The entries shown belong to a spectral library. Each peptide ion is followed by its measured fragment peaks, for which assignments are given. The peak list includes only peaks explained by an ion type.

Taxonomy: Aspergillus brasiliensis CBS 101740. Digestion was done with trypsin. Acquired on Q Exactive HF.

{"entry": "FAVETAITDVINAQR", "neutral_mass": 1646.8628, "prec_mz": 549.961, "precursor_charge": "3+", "mz_values": [120.081, 175.118, 191.117, 217.081, 219.112, 228.133, 284.125, 302.134, 318.180, 374.213, 408.220, 471.227, 488.257, 601.345, 619.305, 700.404, 815.426, 916.478], "intensity_values": [70, 27, 16, 14, 22, 13, 11, 12, 11, 16, 12, 12, 100, 99, 36, 36, 37, 39], "assignment": ["Imm-F", "y(1)", "a(2)", "internal TD", "b(2)", "internal IN", "internal ETA-H2O", "internal ETA", "b(3)", "y(3)", "y(7)++", "y(4)-NH3", "y(4)", "y(5)", "b(6)", "y(6)", "y(7)", "y(8)"]}
Chance of being right: 99%